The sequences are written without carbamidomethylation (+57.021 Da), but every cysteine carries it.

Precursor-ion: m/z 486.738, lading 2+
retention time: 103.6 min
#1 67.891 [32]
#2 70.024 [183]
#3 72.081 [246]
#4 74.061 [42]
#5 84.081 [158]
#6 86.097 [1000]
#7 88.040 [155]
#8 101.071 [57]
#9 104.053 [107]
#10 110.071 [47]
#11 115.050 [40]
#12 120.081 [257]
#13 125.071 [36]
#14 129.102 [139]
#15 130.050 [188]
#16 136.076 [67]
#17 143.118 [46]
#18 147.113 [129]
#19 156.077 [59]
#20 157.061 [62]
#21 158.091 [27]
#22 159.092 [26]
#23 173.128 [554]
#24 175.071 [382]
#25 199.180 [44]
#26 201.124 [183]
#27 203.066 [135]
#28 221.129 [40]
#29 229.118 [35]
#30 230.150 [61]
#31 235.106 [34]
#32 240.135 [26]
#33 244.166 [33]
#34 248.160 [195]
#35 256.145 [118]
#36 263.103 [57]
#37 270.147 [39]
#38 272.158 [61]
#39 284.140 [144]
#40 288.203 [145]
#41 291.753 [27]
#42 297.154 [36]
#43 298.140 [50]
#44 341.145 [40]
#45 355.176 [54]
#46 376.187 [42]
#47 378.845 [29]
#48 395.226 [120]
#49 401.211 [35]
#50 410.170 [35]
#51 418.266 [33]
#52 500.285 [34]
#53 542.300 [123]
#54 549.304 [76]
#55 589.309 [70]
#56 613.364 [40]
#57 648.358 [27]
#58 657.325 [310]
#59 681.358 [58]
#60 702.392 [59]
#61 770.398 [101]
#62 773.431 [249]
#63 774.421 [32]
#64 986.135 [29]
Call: DSLDFFTK
How sure: 0.99
Close rivals: -
Modifications: none
Elemental formula: C45H65N9O15
Theoretical neutral mass: 971.4600 Da
Intensity explained: 61%
Protein: Guanine nucleotide-binding protein-like 3 (Gnl3, Q811S9)
Location: 355-362
Neutral mass: 971.461 Da
Order not shown by the fragments: D1-S2
Ions assigned:
147.113: y1
248.160: y2
395.226: y3
542.300: y4
657.325: y5
770.398: y6
203.066: b2
129.102: y1-H2O
230.150: y2-H2O
298.140: b3-H2O
88.040: a1
175.071: a2
173.128: SL-CO internal
201.124: SL internal
229.118: LD internal
235.106: DF-CO internal
263.103: DF internal
376.187: LDF internal
410.170: DFF internal
74.061: T immonium
84.081: K-NH3 immonium
86.097: L/I immonium
120.081: F immonium

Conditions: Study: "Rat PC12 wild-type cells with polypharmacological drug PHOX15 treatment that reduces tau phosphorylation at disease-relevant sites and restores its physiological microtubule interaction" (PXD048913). The sample was taken from Rattus norvegicus. Proteolytic enzyme: trypsin. Note that the instrument was Q Exactive.